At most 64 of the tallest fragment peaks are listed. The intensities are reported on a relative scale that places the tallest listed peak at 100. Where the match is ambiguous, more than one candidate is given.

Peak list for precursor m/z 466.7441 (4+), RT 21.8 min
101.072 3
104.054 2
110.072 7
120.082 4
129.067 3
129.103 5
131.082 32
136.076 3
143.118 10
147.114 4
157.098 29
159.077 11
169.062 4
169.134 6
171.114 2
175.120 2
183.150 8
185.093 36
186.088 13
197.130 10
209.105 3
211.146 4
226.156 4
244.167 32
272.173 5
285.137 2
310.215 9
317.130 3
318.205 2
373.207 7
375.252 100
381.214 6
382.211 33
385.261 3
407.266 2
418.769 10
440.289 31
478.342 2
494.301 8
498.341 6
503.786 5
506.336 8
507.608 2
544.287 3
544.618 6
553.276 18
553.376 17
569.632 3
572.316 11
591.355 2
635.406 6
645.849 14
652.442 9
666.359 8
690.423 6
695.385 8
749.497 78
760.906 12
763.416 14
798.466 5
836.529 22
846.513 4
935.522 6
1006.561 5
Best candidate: SAGQMVFHAHYHLIPR, 99%
Chemical formula: C85H126N26O20S | Monoisotopic mass: 1862.9362 Da | Protein match: HIT family protein (C3Y92_00745, A0A4P6HHL8) | Neutral mass: 1862.947 Da
What each peak is: 101.072 -> imm Q, 104.054 -> imm M, 110.072 -> imm H, 120.082 -> imm F, 131.082 -> a(2), 136.076 -> imm Y, 159.077 -> b(2), 175.120 -> y(1), 272.173 -> y(2), 317.130 -> internal GQM, 318.205 -> y(5)^2+, 385.261 -> y(3), 498.341 -> y(4), 503.786 -> y(8)^2+, 507.608 -> y(12)^3+, 572.316 -> y(9)^2+, 635.406 -> y(5), 645.849 -> y(10)^2+, 695.385 -> y(11)^2+, 760.906 -> y(12)^2+, 798.466 -> y(6), 935.522 -> y(7), 1006.561 -> y(8)
Likely co-fragmented peptide: PSPVIPVPK, 2+, precursor 467.29. Ions: 147.114 -> y(1), 185.093 -> b(2), 244.167 -> y(2), 381.214 -> b(4), 440.289 -> y(4), 494.301 -> b(5), 553.376 -> y(5), 591.355 -> b(6), 652.442 -> y(6), 690.423 -> b(7), 749.497 -> y(7), 836.529 -> y(8)

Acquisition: The proteins underwent trypsin digestion. Precursors were fragmented using HCD; instrument: Orbitrap Exploris 480.